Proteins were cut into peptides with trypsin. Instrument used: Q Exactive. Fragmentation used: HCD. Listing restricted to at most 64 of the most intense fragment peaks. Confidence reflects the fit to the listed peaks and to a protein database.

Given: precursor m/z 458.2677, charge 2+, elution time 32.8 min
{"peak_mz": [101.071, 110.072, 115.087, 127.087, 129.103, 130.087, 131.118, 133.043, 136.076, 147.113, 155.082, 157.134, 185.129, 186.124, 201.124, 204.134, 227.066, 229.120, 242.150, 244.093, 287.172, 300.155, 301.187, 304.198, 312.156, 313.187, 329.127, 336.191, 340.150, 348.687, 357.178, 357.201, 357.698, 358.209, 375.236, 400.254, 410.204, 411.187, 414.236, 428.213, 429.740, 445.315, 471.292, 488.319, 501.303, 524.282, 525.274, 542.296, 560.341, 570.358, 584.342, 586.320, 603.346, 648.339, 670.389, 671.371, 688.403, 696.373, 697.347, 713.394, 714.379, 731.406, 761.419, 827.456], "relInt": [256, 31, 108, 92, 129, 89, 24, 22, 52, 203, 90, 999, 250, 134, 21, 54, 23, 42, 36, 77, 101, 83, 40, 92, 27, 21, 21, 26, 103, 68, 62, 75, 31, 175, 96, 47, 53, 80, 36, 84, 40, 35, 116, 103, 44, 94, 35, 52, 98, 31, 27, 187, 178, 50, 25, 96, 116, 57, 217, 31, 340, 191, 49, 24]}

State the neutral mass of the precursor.
914.521 Da = 2 × (m/z − 1.00728).

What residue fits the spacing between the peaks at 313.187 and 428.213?
Gap 115.026: aspartate (D), residue mass 115.027.

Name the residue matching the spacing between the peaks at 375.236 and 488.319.
Observed 113.083, residue mass 113.084, matched to leucine or isoleucine (L/I).

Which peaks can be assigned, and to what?
a2 = 157.134, y6-NH3 = 714.379, immonium Q = 101.071, b2 = 185.129, y1 = 147.113, y6 = 731.406, y5-NH3 = 586.320, y5 = 603.346, y3-NH3 = 358.209, y1-H2O = 129.103, y4-NH3 = 471.292, y4 = 488.319, y2-NH3 = 287.172, y3 = 375.236, y2 = 304.198, y1-NH3 = 130.087, b4 = 428.213, internal DLA = 300.155, b4-NH3 = 411.187, internal QD = 244.093, y6-H2O++ = 357.201, internal LQD = 357.178, b4-H2O = 410.204, internal DL = 229.120, internal LQ = 242.150, y7-NH3++ = 414.236, y6-H2O = 713.394, y7-NH3 = 827.456, b3 = 313.187, internal DL-CO = 201.124

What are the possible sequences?
* ALQDLAR[Deamidated]K: 90%

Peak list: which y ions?
y1, y2, y3, y4, y5 and y6.

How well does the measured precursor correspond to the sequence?
Taking 458.2665 as the calculated m/z, the error equals +2.5 ppm.